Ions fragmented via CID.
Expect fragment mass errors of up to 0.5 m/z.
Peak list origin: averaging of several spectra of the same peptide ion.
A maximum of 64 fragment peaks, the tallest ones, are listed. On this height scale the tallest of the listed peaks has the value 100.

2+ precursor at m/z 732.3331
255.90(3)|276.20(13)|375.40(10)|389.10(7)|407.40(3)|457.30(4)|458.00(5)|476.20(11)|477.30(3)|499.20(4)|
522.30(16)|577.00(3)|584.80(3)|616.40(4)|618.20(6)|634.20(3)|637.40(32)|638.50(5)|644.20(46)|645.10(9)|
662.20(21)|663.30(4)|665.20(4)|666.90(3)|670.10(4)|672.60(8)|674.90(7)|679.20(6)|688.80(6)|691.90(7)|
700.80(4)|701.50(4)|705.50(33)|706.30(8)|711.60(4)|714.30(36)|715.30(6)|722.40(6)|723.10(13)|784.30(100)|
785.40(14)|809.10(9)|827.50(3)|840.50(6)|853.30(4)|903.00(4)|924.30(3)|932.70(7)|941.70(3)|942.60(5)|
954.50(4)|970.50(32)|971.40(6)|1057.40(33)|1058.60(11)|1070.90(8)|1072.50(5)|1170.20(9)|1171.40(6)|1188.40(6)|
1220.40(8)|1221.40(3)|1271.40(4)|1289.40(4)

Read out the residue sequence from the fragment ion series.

For precursor m/z 732.3331 and charge 2+: neutral mass 1462.652 Da.

The y ladder begins at 19.018 (water plus a proton) and is read from the C-terminus:
y2 276.20: +257.18 = a gap that may be A + W, or E + K/Q, or R + T (this step gives no order)
y3 375.40: +99.20 = V
y4 522.30: +146.90 = F
y5 637.40: +115.10 = D
y6 784.30: +146.90 = F
y7 970.50: +186.20 = W
y8 1057.40: +86.90 = S
y9 1220.40: +163.00 = Y
Remaining mass between the last y ion and MH+: 243.26 = a gap that may be D + K/Q, or E + N, or G + W, or R + S (this step gives no order)

With a proton (1.007) as the starting point, the b ladder from the N-terminus reads:
b? 827.50: +826.49 = a gap, not read here
b? 1188.40: +360.90 = a gap, not read here
b? 1289.40: +101.00 = T
Subtracting water and the last b ion from MH+: 156.25 = R

The steps fix [243.26]YSWFDFVTR, where a mass stands for residues that they leave open.

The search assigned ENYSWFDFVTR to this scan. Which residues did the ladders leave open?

Gap 243.26 -> EN (243.086)
Peptide mass: 1462.652 Da (calculated).

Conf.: 0.99
Marked peaks:
276.20  y2
375.40  y3
389.10  b3-H2O
476.20  b4-H2O
522.30  y4
637.40  y5
638.50  y5 isotope
662.20  b5-H2O
723.10  prec-H2O++
784.30  y6
785.40  y6 isotope
827.50  b6
924.30  b7-H2O
970.50  y7
971.40  y7 isotope
1057.40  y8
1058.60  y8 isotope
1072.50  b8-NH3
1188.40  b9
1220.40  y9
1221.40  y9 isotope
1271.40  b10-H2O
1289.40  b10